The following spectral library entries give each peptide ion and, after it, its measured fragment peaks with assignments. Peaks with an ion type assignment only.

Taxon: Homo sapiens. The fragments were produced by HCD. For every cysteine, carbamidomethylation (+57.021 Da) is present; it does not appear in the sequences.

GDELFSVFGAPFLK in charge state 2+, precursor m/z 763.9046
mass: 1112.619, int: 313, id: y10
mass: 965.550, int: 488, id: y9
mass: 878.518, int: 176, id: y8
mass: 779.449, int: 663, id: y7
mass: 632.380, int: 367, id: y6
mass: 575.358, int: 117, id: y5
mass: 504.321, int: 1000, id: y4
mass: 415.184, int: 187, id: b4
mass: 407.267, int: 67, id: y3
mass: 397.173, int: 64, id: b4-H2O
mass: 387.190, int: 113, id: a4
mass: 373.189, int: 87, id: int FGAP
mass: 358.214, int: 173, id: int PFL
mass: 358.163, int: 88, id: int DEL
mass: 316.169, int: 72, id: int APF
mass: 302.100, int: 754, id: b3
mass: 284.089, int: 65, id: b3-H2O
mass: 274.103, int: 43, id: a3
mass: 261.161, int: 62, id: int LF
mass: 260.198, int: 246, id: y2
mass: 245.130, int: 242, id: int PF
mass: 245.078, int: 109, id: int DE
mass: 243.135, int: 254, id: int EL
mass: 235.108, int: 41, id: int FS
mass: 233.166, int: 72, id: int LF-CO
mass: 226.119, int: 41, id: int GAP
mass: 217.135, int: 110, id: int PF-CO
mass: 215.140, int: 75, id: int EL-CO
mass: 173.057, int: 572, id: b2
mass: 147.114, int: 212, id: y1
mass: 145.061, int: 105, id: a2
mass: 130.087, int: 122, id: y1-NH3
mass: 129.103, int: 151, id: y1-H2O
mass: 120.082, int: 373, id: Imm-F
mass: 102.056, int: 195, id: Imm-E
Assignment confidence: high, 99%

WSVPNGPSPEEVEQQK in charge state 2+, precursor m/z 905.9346
mass: 1438.678, int: 129, id: y13
mass: 1227.588, int: 281, id: y11
mass: 1170.563, int: 174, id: y10
mass: 1073.511, int: 150, id: y9
mass: 986.480, int: 907, id: y8
mass: 760.387, int: 182, id: y6
mass: 712.317, int: 100, id: int PEEVEQ
mass: 631.342, int: 276, id: y5
mass: 584.257, int: 132, id: int PEEVE
mass: 532.273, int: 436, id: y4
mass: 514.263, int: 112, id: y4-H2O
mass: 455.214, int: 156, id: int PEEV
mass: 453.211, int: 168, id: int PNGPS
mass: 403.231, int: 167, id: y3
mass: 386.204, int: 192, id: y3-NH3
mass: 385.220, int: 224, id: y3-H2O
mass: 356.145, int: 326, id: int PEE
mass: 355.177, int: 292, id: b3-H2O
mass: 275.172, int: 176, id: y2
mass: 274.119, int: 587, id: b2
mass: 269.125, int: 505, id: int PNG
mass: 258.145, int: 329, id: y2-NH3
mass: 257.161, int: 172, id: y2-H2O
mass: 256.108, int: 1000, id: b2-H2O
mass: 246.124, int: 165, id: a2
mass: 159.092, int: 406, id: Imm-W
mass: 147.113, int: 374, id: y1
mass: 130.087, int: 181, id: y1-NH3
mass: 129.102, int: 408, id: y1-H2O
mass: 101.071, int: 128, id: Imm-Q
Assignment confidence: high, 99%

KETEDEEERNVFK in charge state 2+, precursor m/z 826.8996
mass: 1395.629, int: 88, id: y11
mass: 1359.616, int: 205, id: b11
mass: 1165.558, int: 87, id: y9
mass: 1051.525, int: 190, id: y8 iso1
mass: 1050.527, int: 186, id: y8
mass: 818.390, int: 1000, id: prec-NH3++
mass: 817.884, int: 292, id: prec-H2O++
mass: 792.447, int: 73, id: y6
mass: 762.850, int: 280, id: y12++
mass: 754.342, int: 624, id: y12-NH3++
mass: 753.839, int: 319, id: b12++
mass: 745.341, int: 74, id: b12-NH3++
mass: 698.325, int: 210, id: y11++
mass: 680.810, int: 287, id: b11++ iso1
mass: 680.308, int: 185, id: b11++
mass: 671.795, int: 54, id: b11-NH3++
mass: 663.397, int: 149, id: y5
mass: 603.268, int: 206, id: b5
mass: 507.292, int: 55, id: y4
mass: 488.245, int: 70, id: b4
mass: 294.182, int: 359, id: y2
mass: 276.172, int: 57, id: y2-H2O
mass: 241.118, int: 46, id: b2-NH3
mass: 240.136, int: 208, id: b2-H2O
mass: 147.114, int: 213, id: y1
mass: 130.087, int: 85, id: y1-NH3
mass: 129.103, int: 720, id: y1-H2O
mass: 120.082, int: 84, id: Imm-F
Assignment confidence: high, 99%

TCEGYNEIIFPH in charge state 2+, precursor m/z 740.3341
mass: 1218.579, int: 191, id: y10
mass: 1089.535, int: 205, id: y9
mass: 1032.518, int: 85, id: y8
mass: 869.449, int: 158, id: y7
mass: 854.296, int: 67, id: b7
mass: 755.409, int: 90, id: y6
mass: 626.367, int: 119, id: y5
mass: 513.283, int: 156, id: y4
mass: 448.150, int: 81, id: b4
mass: 400.198, int: 427, id: y3
mass: 391.126, int: 114, id: b3
mass: 357.176, int: 75, id: int NEI
mass: 347.101, int: 60, id: int CEG
mass: 290.079, int: 59, id: int CE
mass: 262.086, int: 572, id: b2
mass: 253.129, int: 1000, id: y2
mass: 244.094, int: 67, id: int NE
mass: 235.119, int: 299, id: y2-H2O
mass: 234.091, int: 153, id: a2
mass: 156.077, int: 640, id: y1
mass: 136.076, int: 283, id: Imm-Y
mass: 120.081, int: 171, id: Imm-F
mass: 110.072, int: 159, id: Imm-H
mass: 102.055, int: 74, id: Imm-E
Assignment confidence: high, 99%

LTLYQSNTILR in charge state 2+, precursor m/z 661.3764
mass: 1208.661, int: 74, id: y10
mass: 1107.615, int: 467, id: y9
mass: 994.531, int: 1000, id: y8
mass: 977.512, int: 70, id: y8-NH3
mass: 831.468, int: 854, id: y7
mass: 814.441, int: 172, id: y7-NH3
mass: 813.458, int: 114, id: y7-H2O
mass: 703.409, int: 771, id: y6
mass: 616.378, int: 121, id: y5
mass: 502.334, int: 72, id: y4
mass: 401.285, int: 56, id: y3
mass: 328.222, int: 55, id: b3
mass: 310.212, int: 483, id: b3-H2O
mass: 292.129, int: 111, id: int YQ
mass: 288.203, int: 145, id: y2
mass: 277.155, int: 96, id: int LY
mass: 249.159, int: 304, id: int LY-CO
mass: 215.139, int: 570, id: b2
mass: 197.128, int: 452, id: b2-H2O
mass: 187.144, int: 829, id: a2
mass: 175.119, int: 260, id: y1
mass: 136.076, int: 692, id: Imm-Y
mass: 101.071, int: 149, id: Imm-Q
Assignment confidence: high, 99%

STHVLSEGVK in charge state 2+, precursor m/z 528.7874
mass: 868.482, int: 187, id: y8
mass: 811.389, int: 132, id: b8
mass: 731.427, int: 528, id: y7
mass: 632.360, int: 627, id: y6
mass: 538.300, int: 37, id: b5
mass: 519.276, int: 168, id: y5
mass: 485.270, int: 40, id: y9++
mass: 434.747, int: 1000, id: y8++
mass: 425.214, int: 254, id: b4
mass: 397.220, int: 41, id: a4
mass: 373.171, int: 27, id: int SEGV
mass: 326.145, int: 455, id: b3
mass: 308.134, int: 153, id: b3-H2O
mass: 303.202, int: 235, id: y3
mass: 246.180, int: 29, id: y2
mass: 237.133, int: 174, id: int HV
mass: 217.082, int: 21, id: int SE
mass: 209.139, int: 116, id: int HV-CO
mass: 189.086, int: 50, id: b2
mass: 161.091, int: 106, id: a2
mass: 147.112, int: 310, id: y1
mass: 130.086, int: 155, id: y1-NH3
mass: 129.102, int: 190, id: y1-H2O
mass: 110.071, int: 356, id: Imm-H
Assignment confidence: high, 99%